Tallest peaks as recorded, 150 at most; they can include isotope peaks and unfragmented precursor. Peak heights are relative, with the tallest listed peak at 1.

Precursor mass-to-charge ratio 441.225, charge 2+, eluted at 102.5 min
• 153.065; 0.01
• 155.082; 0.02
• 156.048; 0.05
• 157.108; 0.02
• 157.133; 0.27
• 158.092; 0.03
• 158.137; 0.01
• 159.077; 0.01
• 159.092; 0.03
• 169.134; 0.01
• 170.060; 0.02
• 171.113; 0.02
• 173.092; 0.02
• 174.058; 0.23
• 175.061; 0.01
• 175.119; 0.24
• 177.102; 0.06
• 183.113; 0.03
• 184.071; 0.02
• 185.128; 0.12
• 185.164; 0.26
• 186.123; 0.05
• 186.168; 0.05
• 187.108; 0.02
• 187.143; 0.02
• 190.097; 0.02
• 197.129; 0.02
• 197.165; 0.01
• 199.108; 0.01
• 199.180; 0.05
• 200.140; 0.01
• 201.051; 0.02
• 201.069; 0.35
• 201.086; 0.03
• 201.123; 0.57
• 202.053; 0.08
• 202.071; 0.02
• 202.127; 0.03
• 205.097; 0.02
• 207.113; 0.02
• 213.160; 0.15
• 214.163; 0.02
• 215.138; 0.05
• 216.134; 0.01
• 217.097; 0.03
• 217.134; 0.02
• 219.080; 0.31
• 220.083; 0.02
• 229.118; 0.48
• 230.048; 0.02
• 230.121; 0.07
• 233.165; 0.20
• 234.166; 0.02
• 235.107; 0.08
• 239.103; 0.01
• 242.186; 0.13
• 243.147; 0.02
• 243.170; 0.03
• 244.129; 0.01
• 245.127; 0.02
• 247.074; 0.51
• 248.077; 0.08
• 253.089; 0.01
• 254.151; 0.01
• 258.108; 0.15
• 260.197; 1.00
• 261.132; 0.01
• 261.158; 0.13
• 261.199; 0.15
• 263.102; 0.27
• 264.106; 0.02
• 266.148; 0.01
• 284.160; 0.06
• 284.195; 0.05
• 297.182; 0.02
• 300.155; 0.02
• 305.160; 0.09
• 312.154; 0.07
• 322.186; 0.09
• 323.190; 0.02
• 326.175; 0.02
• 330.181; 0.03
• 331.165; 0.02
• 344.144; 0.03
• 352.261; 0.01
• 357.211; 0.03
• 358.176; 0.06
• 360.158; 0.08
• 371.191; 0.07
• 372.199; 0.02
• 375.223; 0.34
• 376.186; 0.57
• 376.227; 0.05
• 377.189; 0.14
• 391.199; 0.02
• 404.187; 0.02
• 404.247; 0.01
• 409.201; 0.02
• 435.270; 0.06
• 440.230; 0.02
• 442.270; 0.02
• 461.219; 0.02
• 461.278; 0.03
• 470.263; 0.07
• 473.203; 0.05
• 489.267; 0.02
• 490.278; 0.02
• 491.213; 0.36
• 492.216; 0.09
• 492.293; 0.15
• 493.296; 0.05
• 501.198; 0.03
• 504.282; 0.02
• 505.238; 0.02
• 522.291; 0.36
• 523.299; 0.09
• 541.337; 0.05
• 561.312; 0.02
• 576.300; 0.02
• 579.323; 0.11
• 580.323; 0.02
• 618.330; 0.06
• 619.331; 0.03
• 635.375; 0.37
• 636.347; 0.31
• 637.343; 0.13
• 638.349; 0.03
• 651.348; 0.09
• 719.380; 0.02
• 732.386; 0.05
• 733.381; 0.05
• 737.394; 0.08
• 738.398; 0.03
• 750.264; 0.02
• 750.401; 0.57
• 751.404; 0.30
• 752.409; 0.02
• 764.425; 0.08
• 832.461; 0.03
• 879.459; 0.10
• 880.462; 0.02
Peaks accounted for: 260.197 [y2 +LK], 375.223 [y3 +D], 522.291 [y4 +F], 635.375 [y5 +L], 750.401 [y6 +D], 247.074 [b2 +MD], 360.158 [b3 +L], 242.186 [y2-H2O], 243.170 [y2-NH3], 357.211 [y3-H2O], 504.282 [y4-H2O], 732.386 [y6-H2O], 733.381 [y6-NH3], 219.080 [a2], 376.186 [internal-DLF], 489.267 [internal-LFDL], 491.213 [internal-DLFD], 220.083 [a2 isotope], 248.077 [b2 isotope], 261.199 [y2 isotope], 376.227 [y3 isotope], 377.189 [internal-DLF isotope], 492.216 [internal-DLFD isotope], 523.299 [y4 isotope], 751.404 [y6 isotope], 752.409 [y6 2nd isotope]
Plausible peptides:
  MDLFDLK - 0.99
PTMs: none | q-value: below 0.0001 | From protein: Gluconate 5-dehydrogenase (idnO, Q5LQS1) | Protein positions: 1-7 | Species: Ruegeria pomeroyi | Precursor neutral mass: 880.435 Da | Stretches of unproven order: L6-K7
Likely also present: VLAADLTGSGLFR, charge 3, m/z 440.58; its peaks: 175.119 [y1], 213.160 [b2], 284.195 [b3], 322.186 [y2], 435.270 [y3], 470.263 [b5], 492.293 [y4], 579.323 [y5], 636.347 [y6], 737.394 [y7]

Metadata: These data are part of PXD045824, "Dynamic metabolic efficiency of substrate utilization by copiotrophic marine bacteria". Organisms in this study: Alteromonas macleodii and Ruegeria pomeroyi DSS-3. The sample: strain: DSS-3; material: cells; medium: glucose + acetate. Cleavage enzyme: trypsin. The mass spectrometer used for acquisition was Orbitrap Fusion.